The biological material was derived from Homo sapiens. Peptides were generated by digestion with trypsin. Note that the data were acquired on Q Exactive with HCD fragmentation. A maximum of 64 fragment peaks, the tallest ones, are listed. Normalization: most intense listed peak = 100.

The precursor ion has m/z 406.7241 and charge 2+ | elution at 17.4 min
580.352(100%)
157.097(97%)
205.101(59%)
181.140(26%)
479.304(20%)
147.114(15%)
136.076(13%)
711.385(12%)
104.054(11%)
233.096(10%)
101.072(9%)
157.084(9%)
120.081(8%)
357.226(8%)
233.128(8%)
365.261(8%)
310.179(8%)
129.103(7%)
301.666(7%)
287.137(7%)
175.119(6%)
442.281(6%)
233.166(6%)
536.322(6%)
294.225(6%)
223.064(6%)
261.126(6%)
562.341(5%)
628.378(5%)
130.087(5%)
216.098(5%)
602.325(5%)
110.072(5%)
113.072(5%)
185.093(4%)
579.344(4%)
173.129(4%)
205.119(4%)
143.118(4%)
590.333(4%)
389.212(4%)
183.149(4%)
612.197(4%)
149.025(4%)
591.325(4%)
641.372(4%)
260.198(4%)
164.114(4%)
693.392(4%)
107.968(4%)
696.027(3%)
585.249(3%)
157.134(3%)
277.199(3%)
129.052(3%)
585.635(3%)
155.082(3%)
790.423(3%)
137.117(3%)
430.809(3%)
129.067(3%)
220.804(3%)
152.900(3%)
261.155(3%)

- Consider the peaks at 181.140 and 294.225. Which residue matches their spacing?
  The gap is 113.085, which matches leucine or isoleucine (L/I), residue mass 113.084.

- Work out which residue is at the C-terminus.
  Residue: arginine (R).

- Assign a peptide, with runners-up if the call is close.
  TMTNALR[+6.0201]
Confidence: 99%

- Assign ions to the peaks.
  {"imm M": 104.054, "y1-NH3": 164.114, "y1": 181.140, "a2": 205.101, "TN internal": 216.098, "b2": 233.096, "y2-NH3": 277.199, "TNA internal": 287.137, "y2": 294.225, "y3": 365.261, "y4": 479.304, "y5-H2O": 562.341, "y5": 580.352}

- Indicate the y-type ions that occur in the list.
  y1, y2, y3, y4 and y5.

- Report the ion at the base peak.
  Peak m/z 580.352 -> y5: the last 5 residues (TNALR), charge 1+.

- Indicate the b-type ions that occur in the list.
  b2.